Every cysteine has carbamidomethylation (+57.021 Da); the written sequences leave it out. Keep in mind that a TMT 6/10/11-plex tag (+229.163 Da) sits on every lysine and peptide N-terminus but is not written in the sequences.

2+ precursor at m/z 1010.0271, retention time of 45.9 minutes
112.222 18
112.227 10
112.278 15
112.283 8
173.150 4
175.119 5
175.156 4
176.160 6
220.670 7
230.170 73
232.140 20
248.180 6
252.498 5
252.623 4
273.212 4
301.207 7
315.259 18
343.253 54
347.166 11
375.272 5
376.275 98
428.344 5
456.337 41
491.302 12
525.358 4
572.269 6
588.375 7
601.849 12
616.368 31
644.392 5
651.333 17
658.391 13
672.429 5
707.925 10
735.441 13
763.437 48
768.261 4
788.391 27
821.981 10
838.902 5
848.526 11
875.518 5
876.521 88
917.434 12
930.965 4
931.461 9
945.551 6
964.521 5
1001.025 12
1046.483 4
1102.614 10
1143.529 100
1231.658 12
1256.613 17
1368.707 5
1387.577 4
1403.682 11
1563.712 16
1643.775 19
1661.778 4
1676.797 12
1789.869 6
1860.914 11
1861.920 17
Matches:
#1 LLCFLPEEHCDK: firm
Mods: only the fixed ones | Theoretical neutral mass: 2018.0371 Da | Error: +1.3 ppm | Share of listed intensity explained: 75% | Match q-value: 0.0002 | Protein: Hydrogenase expression/formation protein HypE (hypE, A0ABX6NI24) | Protein positions: 273-284
Ions assigned: 376.275 (y1 +K) | 491.302 (y2 +D) | 651.333 (y3 +C) | 788.391 (y4 +H) | 917.434 (y5 +E) | 1046.483 (y6 +E) | 1143.529 (y7 +P) | 572.269 (y7²⁺) | 1256.613 (y8 +L) | 1403.682 (y9 +F) | 1563.712 (y10 +C) | 1676.797 (y11 +L) | 838.902 (y11²⁺) | 343.253 (b1 +L) | 456.337 (b2 +L) | 616.368 (b3 +C) | 763.437 (b4 +F) | 876.521 (b5 +L) | 1102.614 (b7 +PE) | 1231.658 (b8 +E) | 1368.707 (b9 +H) | 1643.775 (b11 +CD) | 315.259 (a1) | 428.344 (a2) | 588.375 (a3) | 735.441 (a4) | 848.526 (a5) | 1001.025 (prec-H2O²⁺) | 768.261 (internal PEEHCD) | 230.170 (tag ion)

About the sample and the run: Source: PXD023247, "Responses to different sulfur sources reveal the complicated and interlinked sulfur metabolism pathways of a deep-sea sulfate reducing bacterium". The sample was taken from Oceanidesulfovibrio marinus. Sample conditions: run type: fraction series; strain: CS1; material: cells. Proteins were digested with trypsin. Setup: Q Exactive Plus, HCD.